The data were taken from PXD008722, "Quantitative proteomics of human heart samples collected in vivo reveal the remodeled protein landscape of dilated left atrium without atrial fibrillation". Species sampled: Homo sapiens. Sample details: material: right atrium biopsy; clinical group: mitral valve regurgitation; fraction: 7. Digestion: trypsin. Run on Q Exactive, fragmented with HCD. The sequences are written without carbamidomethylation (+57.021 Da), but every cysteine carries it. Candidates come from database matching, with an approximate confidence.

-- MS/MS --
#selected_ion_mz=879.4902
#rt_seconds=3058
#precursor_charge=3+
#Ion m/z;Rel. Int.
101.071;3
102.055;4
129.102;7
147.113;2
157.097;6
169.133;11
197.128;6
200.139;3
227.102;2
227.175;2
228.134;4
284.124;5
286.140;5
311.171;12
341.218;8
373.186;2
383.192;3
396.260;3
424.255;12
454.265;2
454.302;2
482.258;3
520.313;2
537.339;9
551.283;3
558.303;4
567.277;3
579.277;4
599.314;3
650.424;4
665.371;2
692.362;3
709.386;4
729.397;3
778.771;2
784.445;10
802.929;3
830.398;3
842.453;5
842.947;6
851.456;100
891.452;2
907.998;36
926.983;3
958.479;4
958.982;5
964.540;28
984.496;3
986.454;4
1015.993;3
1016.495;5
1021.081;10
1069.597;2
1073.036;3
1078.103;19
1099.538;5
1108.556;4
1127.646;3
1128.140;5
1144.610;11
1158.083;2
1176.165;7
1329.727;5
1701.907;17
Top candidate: VGEPVNLLIPFQGKPRPQVTW(+31.99)TK
Match confidence: high
Modified residues: dioxidation on W21 | Molecular formula: C122H194N32O33 | Calculated monoisotopic mass: 2635.4486 Da | Intensity explained: 88% | Bond coverage: 15 of 22 | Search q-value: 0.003 | From protein: Myosin-binding protein C, cardiac-type (MYBPC3, Q14896) | Taxon: Homo sapiens | Observed mass: 2635.449 Da | Order not shown by the fragments: V1-G2, G13-K14, P15-R16, P17-V19, T20-T22
What each peak is:
m/z 147.113: y1
m/z 567.277: y4
m/z 891.452: y7
m/z 1144.610: y9
m/z 1329.727: y11
m/z 665.371: y11(2+)
m/z 729.397: y12(2+)
m/z 802.929: y13(2+)
m/z 1701.907: y14
m/z 851.456: y14(2+)
m/z 907.998: y15(2+)
m/z 964.540: y16(2+)
m/z 1021.081: y17(2+)
m/z 1078.103: y18(2+)
m/z 1127.646: y19(2+)
m/z 1176.165: y20(2+)
m/z 784.445: y20(3+)
m/z 157.097: b2
m/z 286.140: b3
m/z 383.192: b4
m/z 482.258: b5
m/z 709.386: b7
m/z 842.453: y14-H2O(2+)
m/z 842.947: y14-NH3(2+)
m/z 1069.597: y18-NH3(2+)
m/z 579.277: b6-NH3
m/z 692.362: b7-NH3
m/z 129.102: a2
m/z 454.265: a5
m/z 169.133: internal PV-CO
m/z 197.128: internal PV
m/z 200.139: internal NL-CO
m/z 227.102: internal EP
m/z 227.175: internal LL
m/z 228.134: internal NL
m/z 284.124: internal GEP
m/z 311.171: internal PVN
m/z 341.218: internal NLL
m/z 373.186: internal PFQ
m/z 424.255: internal PVNL
m/z 454.302: internal NLLI
m/z 537.339: internal PVNLL
m/z 558.303: internal PFQGK
m/z 650.424: internal PVNLLI
m/z 101.071: immonium Q
m/z 102.055: immonium E
m/z 1128.140: y19(2+) M+1